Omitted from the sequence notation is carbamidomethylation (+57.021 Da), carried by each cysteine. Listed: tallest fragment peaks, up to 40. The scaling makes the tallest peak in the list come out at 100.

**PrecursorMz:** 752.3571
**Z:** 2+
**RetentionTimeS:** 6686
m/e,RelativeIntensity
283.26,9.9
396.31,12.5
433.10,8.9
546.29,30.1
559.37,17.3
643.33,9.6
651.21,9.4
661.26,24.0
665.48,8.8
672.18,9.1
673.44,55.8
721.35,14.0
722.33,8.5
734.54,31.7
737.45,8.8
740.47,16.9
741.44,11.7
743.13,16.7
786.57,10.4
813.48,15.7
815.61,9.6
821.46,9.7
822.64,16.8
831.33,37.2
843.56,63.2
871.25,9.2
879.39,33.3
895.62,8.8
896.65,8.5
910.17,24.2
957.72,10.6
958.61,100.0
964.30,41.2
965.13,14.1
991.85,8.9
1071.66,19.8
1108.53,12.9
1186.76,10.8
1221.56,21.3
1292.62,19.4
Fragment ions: 283.26 is y3, 396.31 is y4, 433.10 is b4, 546.29 is b5, 559.37 is y5, 643.33 is b6-H2O, 661.26 is b6, 673.44 is y6, 786.57 is y7, 813.48 is b8-H2O, 831.33 is b8, 843.56 is y8, 958.61 is y9, 1071.66 is y10, 1108.53 is b10, 1186.76 is y11, 1221.56 is b11, 1292.62 is b12
Candidate: DSDDLDGLNYLAGK[+8.0142]
Estimated probability: 99%
PTMs: a heavy SILAC label on K14 | Formula: C57[13C]6H98N14[15N]2O26 | Mass error: +1.1 ppm | Matched intensity: 59% | Bond coverage: 10 of 13 | From protein: Glucose-6-phosphate isomerase (pgi, A6QFH3)

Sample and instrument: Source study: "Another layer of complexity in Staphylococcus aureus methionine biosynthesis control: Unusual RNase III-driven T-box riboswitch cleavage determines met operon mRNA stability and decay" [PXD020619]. Source species: Staphylococcus aureus subsp. aureus str. Newman. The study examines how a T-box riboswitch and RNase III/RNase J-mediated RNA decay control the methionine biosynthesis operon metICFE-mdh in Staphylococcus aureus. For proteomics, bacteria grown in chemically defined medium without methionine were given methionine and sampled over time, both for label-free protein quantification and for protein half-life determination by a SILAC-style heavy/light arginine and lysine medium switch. For digestion, trypsin was used. MS2 fragmentation method: CID. Low-resolution MS/MS; allow 0.5 m/z on fragment masses.